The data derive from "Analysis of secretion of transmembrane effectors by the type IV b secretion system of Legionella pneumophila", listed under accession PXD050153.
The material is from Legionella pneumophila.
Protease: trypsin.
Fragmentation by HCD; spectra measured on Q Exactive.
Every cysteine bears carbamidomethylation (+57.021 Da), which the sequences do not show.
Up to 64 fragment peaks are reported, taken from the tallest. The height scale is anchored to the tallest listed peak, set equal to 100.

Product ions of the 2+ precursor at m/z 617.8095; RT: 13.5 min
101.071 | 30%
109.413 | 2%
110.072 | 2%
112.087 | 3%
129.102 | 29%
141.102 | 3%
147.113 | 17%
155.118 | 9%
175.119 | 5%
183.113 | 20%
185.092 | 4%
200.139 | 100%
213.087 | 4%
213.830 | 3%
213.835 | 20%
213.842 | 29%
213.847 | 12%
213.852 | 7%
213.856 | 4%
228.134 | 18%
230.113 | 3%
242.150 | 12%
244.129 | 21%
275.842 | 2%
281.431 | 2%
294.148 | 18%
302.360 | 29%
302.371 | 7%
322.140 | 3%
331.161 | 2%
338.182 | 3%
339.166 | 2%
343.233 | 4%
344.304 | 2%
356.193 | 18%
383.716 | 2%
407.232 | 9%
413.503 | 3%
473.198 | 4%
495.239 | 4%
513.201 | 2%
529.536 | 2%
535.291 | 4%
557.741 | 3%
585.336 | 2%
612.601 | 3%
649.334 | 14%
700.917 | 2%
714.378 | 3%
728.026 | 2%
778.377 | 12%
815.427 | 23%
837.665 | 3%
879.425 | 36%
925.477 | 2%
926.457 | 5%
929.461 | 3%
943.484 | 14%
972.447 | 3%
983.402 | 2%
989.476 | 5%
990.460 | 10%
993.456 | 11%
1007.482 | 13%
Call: NLQTENQLM[+15.9949]K [50%]; alternatively NIQTENQLM[+15.9949]K [50%]
Peak identities (best match):
m/z 147.113: y1
m/z 294.148: y2
m/z 407.232: y3
m/z 535.291: y4
m/z 649.334: y5
m/z 778.377: y6
m/z 879.425: y7
m/z 1007.482: y8
m/z 228.134: b2
m/z 356.193: b3
m/z 129.102: y1-H2O
m/z 343.233: y3-CH4SO
m/z 585.336: y5-CH4SO
m/z 714.378: y6-CH4SO
m/z 815.427: y7-CH4SO
m/z 943.484: y8-CH4SO
m/z 989.476: y8-H2O
m/z 990.460: y8-NH3
m/z 495.239: y8-H2O++
m/z 338.182: b3-H2O
m/z 339.166: b3-NH3
m/z 200.139: a2
m/z 230.113: int(QT)
m/z 242.150: int(LQ)
m/z 473.198: int(QTEN)
m/z 101.071: imm Q